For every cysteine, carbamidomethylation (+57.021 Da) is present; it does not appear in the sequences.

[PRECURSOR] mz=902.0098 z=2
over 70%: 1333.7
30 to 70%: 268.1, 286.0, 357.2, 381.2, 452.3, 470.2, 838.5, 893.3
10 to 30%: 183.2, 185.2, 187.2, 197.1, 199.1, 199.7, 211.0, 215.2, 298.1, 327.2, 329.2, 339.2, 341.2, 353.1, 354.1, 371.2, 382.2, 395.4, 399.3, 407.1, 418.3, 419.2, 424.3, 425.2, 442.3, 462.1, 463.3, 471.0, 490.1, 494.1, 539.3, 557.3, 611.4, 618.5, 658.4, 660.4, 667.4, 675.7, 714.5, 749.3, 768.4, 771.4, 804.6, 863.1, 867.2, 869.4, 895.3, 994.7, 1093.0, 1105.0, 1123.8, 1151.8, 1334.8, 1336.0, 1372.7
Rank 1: LATLAPLSDTTTSLASLK
Confidence: 90%
Also possible: none found
Formula: C79H139N19O28 | Explained intensity: 46% | Cleavages seen: 7 of 17 | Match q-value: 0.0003 | Source protein: Phosphomannomutase (KEC54_04665, A0AAX3WJV9) | Protein positions: 258-275 | Taxon: Methylorubrum extorquens | Neutral mass: 1802.005 Da | Stretches of unproven order: L1-A2, P6-L7, S8-T12, S13-L14, A15-K18
Interpreted peaks: 1333.7 is y13, 381.2 is b4-H2O, 452.3 is b5-H2O, 268.1 is b3-H2O, 286.0 is b3, 893.3 is precursor-H2O^2, 470.2 is b5, 1334.8 is y13 M+1, 749.3 is b8-H2O, 1123.8 is y11, 667.4 is y13^2, 442.3 is a5, 399.3 is b4, 329.2 is y3-H2O, 185.2 is b2, 371.2 is a4, 382.2 is b4-H2O M+1, 618.5 is y6, 418.3 is y4, 539.3 is a6

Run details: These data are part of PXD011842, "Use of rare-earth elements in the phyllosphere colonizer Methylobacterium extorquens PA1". Species of origin: Methylorubrum extorquens PA1. Cells lysed in 8 M urea by sonication, reduced with TCEP, alkylated with iodoacetamide, trypsin-digested, C18-desalted; nanoLC on a 50 cm EASY-Spray C18 column, Orbitrap Fusion DDA top-speed with HCD and ion-trap MS2. Recorded for this sample: strain: PA1; material: bacterial cells; setting: in planta (Arabidopsis thaliana phyllosphere). The digestion used trypsin. Recorded with HCD fragmentation (instrument: Orbitrap Fusion). Fragments were measured at unit resolution, so match them within 0.5 m/z.